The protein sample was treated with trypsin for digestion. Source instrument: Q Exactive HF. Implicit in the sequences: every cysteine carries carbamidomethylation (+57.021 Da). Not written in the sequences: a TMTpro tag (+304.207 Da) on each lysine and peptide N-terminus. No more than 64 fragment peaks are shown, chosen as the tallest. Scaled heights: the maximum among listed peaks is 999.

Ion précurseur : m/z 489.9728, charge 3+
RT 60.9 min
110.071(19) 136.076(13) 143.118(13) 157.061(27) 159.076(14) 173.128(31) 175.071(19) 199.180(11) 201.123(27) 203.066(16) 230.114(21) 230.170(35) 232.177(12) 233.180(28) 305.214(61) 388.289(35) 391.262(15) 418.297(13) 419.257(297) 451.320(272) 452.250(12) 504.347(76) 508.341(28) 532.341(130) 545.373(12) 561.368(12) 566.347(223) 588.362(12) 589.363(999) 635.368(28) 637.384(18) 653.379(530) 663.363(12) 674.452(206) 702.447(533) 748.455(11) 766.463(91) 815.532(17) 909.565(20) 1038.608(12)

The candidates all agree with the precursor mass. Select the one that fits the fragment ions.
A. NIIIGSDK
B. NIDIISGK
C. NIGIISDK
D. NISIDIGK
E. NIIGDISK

NIGIISDK, option C. Matched fragment ions of the b and y series: 6 for A, 4 for B, 9 for C, 4 for D and 5 for E.

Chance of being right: 99%
Peak labels:
b3	589.363
b4	702.447
y3	653.379
b1	419.257
y1	451.320
y2	566.347
a4	674.452
b2	532.341
y4	766.463
a2	504.347
tag ion	305.214
internal-IS-CO	173.128
y3-H2O	635.368
internal-IS	201.123
internal-SD-CO	175.071
b5	815.532
internal-SD	203.066
a1	391.262
a3	561.368
y4-H2O	748.455